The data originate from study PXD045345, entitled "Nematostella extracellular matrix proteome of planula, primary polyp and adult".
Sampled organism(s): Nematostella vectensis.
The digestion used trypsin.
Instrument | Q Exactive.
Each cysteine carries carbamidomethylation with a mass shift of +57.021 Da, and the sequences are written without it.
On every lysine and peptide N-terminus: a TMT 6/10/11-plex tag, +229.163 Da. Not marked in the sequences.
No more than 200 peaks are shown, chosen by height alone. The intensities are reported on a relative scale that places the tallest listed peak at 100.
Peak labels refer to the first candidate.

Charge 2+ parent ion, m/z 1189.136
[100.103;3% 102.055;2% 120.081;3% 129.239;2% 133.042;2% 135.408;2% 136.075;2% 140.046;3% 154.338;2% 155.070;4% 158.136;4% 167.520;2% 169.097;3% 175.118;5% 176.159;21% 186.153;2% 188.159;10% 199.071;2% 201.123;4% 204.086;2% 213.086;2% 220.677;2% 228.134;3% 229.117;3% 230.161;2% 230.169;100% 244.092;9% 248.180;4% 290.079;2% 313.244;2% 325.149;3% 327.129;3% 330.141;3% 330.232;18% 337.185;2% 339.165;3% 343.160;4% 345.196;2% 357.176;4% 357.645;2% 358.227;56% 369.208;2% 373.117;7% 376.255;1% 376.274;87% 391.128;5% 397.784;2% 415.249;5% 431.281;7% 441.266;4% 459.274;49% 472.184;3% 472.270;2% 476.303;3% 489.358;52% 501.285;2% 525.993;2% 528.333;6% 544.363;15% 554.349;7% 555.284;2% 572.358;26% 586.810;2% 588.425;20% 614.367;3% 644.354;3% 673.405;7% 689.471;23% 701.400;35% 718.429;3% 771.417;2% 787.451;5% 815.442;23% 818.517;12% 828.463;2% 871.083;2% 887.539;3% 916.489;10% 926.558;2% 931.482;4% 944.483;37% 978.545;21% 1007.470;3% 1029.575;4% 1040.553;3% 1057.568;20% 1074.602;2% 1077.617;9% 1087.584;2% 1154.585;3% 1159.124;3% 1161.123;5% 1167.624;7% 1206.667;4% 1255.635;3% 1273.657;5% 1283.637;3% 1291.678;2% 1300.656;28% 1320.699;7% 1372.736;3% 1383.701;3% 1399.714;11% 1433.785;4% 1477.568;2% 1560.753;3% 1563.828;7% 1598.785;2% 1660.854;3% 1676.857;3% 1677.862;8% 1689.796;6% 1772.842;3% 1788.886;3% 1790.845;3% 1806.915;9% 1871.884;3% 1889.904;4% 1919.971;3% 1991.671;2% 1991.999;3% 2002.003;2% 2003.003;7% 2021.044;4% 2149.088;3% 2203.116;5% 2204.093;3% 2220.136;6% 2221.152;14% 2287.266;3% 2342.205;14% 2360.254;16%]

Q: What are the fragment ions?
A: 376.274 [y1] | 489.358 [y2] | 588.425 [y3] | 689.471 [y4] | 818.517 [y5] | 978.545 [y6] | 1077.617 [y7] | 1320.699 [y9] | 1433.785 [y10] | 1676.857 [y12] | 358.227 [b1] | 459.274 [b2] | 572.358 [b3] | 701.400 [b4] | 815.442 [b5] | 944.483 [b6] | 1057.568 [b7] | 1300.656 [b9] | 1399.714 [b10] | 2002.003 [b15] | 1788.886 [y13-NH3] | 2003.003 [y15-NH3] | 441.266 [b2-H2O] | 554.349 [b3-H2O] | 1154.585 [b8-NH3] | 1283.637 [b9-NH3] | 1871.884 [b14-NH3] | 330.232 [a1] | 431.281 [a2] | 544.363 [a3] | 673.405 [a4] | 787.451 [a5] | 916.489 [a6] | 1029.575 [a7] | 201.123 [internal TV] | 228.134 [internal LN] | 229.117 [internal EV] | 244.092 [internal EN] | 290.079 [internal CE] | 325.149 [internal NEV-H2O] | 339.165 [internal IEN-H2O] | 343.160 [internal NEV] | 357.176 [internal IEN] | 373.117 [internal CET-H2O] | 391.128 [internal CET] | 102.055 [immonium E] | 133.042 [immonium C(cam)] | 230.169 [tag ion]

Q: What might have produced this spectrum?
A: QTIENELNEVCETVLK
How sure: firm

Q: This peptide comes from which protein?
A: 14-3-3 domain-containing protein (NEMVEDRAFT_v1g184113, A7S0E0), residues 85 to 100.

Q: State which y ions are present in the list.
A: y1, y2, y3, y4, y5, y6, y7, y9, y10 and y12.

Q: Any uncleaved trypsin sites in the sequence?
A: No missed cleavages.

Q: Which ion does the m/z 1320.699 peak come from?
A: The peak at m/z 1320.699 is assigned to y9, which represents the last 9 residues (NEVCETVLK), charge 1+.